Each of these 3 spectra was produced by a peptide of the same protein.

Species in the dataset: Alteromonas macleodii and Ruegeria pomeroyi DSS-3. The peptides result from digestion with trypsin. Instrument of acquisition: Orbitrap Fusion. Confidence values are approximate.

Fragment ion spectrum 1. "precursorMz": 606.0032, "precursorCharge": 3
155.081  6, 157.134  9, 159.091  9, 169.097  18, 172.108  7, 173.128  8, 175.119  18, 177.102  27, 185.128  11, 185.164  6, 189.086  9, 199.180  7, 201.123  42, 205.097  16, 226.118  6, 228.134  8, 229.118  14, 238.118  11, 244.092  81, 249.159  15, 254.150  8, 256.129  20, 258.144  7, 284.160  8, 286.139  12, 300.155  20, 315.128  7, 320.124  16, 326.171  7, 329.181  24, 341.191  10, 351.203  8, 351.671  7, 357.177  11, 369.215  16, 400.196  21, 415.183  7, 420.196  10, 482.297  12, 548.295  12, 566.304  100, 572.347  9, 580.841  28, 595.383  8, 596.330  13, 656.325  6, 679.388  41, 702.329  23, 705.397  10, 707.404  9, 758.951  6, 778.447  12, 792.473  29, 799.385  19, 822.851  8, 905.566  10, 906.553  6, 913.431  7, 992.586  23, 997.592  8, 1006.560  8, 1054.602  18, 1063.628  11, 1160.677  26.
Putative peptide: AGDLADLPASLILPQGHK - 0.99
Fragment ions: 238.118 -> int PAS-H2O, 244.092 -> b3, 256.129 -> int PAS, 286.139 -> int GDL, 300.155 -> int DLA, 326.171 -> int DLP, 329.181 -> a4, 341.191 -> y3, 357.177 -> b4, 369.215 -> int LPAS, 415.183 -> int DLAD, 420.196 -> int PQGH, 482.297 -> int PASLI, 566.304 -> y5, 580.841 -> y11++, 595.383 -> int PASLIL, 656.325 -> b7, 679.388 -> y6, 778.447 -> y15-NH3++, 792.473 -> y7, 992.586 -> y9, 1063.628 -> y10, 1160.677 -> y11

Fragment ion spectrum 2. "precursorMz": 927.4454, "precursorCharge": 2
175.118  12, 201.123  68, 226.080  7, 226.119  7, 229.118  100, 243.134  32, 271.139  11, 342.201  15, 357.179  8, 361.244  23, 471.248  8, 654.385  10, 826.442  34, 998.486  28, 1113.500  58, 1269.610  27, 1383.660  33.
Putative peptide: DILENGVDGDGDGHVTLK - 0.99
Fragment ions: 201.123 -> a2, 229.118 -> b2, 243.134 -> int LE, 271.139 -> int NGV, 342.201 -> b3, 357.179 -> int LEN, 361.244 -> y3, 471.248 -> b4, 654.385 -> y6, 826.442 -> y8, 998.486 -> y10, 1113.500 -> y11, 1269.610 -> y13, 1383.660 -> y14

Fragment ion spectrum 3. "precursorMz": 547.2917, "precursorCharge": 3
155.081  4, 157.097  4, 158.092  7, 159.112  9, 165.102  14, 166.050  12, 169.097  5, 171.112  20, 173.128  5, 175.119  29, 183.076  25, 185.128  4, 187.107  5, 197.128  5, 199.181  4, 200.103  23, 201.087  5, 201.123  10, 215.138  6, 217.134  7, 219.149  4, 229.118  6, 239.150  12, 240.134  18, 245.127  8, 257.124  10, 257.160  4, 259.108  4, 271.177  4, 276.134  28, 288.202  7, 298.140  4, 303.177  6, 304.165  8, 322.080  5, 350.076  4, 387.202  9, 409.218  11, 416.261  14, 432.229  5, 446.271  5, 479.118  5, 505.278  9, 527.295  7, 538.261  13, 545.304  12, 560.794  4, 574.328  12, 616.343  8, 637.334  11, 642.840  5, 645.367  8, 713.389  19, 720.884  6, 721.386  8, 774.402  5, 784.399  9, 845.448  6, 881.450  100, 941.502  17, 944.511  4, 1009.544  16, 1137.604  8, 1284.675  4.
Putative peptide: AQGVFQKPFVEFSR - 0.99
Fragment ions: 157.097 -> int GV, 158.092 -> y1-NH3, 175.119 -> y1, 183.076 -> b2-NH3, 200.103 -> b2, 201.123 -> int VE-CO, 229.118 -> int VE, 245.127 -> y2-NH3, 257.124 -> b3, 257.160 -> int QK, 276.134 -> int FQ, 304.165 -> int GVF, 409.218 -> y3, 505.278 -> y8++, 538.261 -> y4, 560.794 -> y9-NH3++, 637.334 -> y5, 642.840 -> y10++, 720.884 -> y12++, 721.386 -> y12++ M+1, 784.399 -> y6, 881.450 -> y7, 1009.544 -> y8, 1137.604 -> y9, 1284.675 -> y10

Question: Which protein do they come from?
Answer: Lytic murein transglycosylase (SPO3226, Q5LNH9, Ruegeria pomeroyi).

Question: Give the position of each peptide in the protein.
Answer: AQGVFQKPFVEFSR (65-78), DILENGVDGDGDGHVTLK (188-205), AGDLADLPASLILPQGHK (265-282).

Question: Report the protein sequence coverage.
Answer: Coverage 13% (50/387 residues).